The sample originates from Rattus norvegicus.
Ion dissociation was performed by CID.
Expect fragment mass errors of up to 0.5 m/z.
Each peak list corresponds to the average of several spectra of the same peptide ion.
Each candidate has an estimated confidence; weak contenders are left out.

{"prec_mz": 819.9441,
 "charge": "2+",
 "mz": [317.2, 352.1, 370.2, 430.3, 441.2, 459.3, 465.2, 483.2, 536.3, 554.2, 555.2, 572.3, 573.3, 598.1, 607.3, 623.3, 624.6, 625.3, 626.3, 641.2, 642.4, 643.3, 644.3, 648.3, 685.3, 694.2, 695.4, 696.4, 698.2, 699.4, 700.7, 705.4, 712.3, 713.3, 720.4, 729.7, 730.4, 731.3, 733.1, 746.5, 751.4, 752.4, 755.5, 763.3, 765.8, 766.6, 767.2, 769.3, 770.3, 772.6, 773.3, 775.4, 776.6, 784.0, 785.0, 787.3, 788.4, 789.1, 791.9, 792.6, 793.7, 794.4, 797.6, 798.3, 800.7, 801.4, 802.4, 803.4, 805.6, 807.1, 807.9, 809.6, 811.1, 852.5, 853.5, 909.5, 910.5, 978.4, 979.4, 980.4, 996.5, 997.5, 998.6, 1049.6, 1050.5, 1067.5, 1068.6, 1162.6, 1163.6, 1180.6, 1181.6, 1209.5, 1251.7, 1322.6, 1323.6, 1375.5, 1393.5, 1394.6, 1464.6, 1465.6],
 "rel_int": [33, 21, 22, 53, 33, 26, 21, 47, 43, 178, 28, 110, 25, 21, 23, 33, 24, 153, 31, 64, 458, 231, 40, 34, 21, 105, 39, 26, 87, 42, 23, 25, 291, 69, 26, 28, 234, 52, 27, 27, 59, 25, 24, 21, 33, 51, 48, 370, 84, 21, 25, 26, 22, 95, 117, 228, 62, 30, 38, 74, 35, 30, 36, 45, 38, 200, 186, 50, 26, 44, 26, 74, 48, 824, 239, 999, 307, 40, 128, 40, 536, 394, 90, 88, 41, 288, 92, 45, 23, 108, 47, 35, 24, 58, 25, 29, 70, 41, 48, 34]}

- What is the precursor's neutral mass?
  1637.874 Da, calculated as (m/z − 1.00728) × 2.

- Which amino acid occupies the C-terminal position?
  That is arginine (R).

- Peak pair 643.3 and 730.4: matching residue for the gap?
  The residue matching the gap of 87.1 is serine (S), residue mass 87.0.

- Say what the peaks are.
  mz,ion
317.2,y3
430.3,y4
642.4,y6
755.5,y7
852.5,y8
909.5,y9
996.5,y10
1067.5,y11
1180.6,y12
1251.7,y13
705.4,y15^2+
459.3,b6
572.3,b7
643.3,b8
730.4,b9
787.3,b10
1209.5,b14
1322.6,b15
1049.6,y11-18
1162.6,y12-18
370.2,b5-18
441.2,b6-18
554.2,b7-18
712.3,b9-18
769.3,b10-18
625.3,b8-18 or y6-17
979.4,b12-18 or y10-17
555.2,b7-18 M+1
573.3,b7 M+1
644.3,b8 M+1
713.3,b9-18 M+1
731.3,b9 M+1
770.3,b10-18 M+1
788.4,b10 M+1
853.5,y8 M+1
910.5,y9 M+1
1068.6,y11 M+1
1323.6,b15 M+1

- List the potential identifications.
  ASAASALASGPLPDLAAR (confidence 0.99)

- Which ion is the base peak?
  m/z 909.5 is identified as y9, representing the last 9 residues (GPLPDLAAR), charge 1+.